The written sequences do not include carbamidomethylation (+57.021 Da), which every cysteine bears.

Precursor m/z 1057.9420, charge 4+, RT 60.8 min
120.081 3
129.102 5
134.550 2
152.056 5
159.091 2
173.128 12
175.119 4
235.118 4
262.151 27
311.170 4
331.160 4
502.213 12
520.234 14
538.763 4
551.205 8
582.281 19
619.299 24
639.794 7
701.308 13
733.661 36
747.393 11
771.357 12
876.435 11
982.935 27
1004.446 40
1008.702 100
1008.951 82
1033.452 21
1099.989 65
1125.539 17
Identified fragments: y_1 +R (175.12), y_2 +S (262.15), y_4 +EE (520.23), y_5 +V (619.30), y_6 +K (747.39), y_7 +E (876.44), y_9++ +AE (538.76), y_10++ +S (582.28), y_11++ +D (639.79), y_17++ (982.94), y_18+++ +H (701.31), y_19++ +P (1099.99), y_19+++ (733.66), y_20+++ +L (771.36), b_10 (1125.54), a_2 (173.13), p-H3PO4++++ (1033.45), internal-PH (235.12)
Best candidate: SLEETLHTVDLS[Phospho]S[Phospho]DDDLPHDEEALEDSAEEKVEESR
Confidence: 0.65
Also possible: anything else, probability 0.35
Neutral mass: 4227.739 Da

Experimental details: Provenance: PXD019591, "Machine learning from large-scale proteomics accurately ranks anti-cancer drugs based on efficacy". Sample from Homo sapiens. Proteins were digested with trypsin. The mass spectrometer was Q Exactive Plus.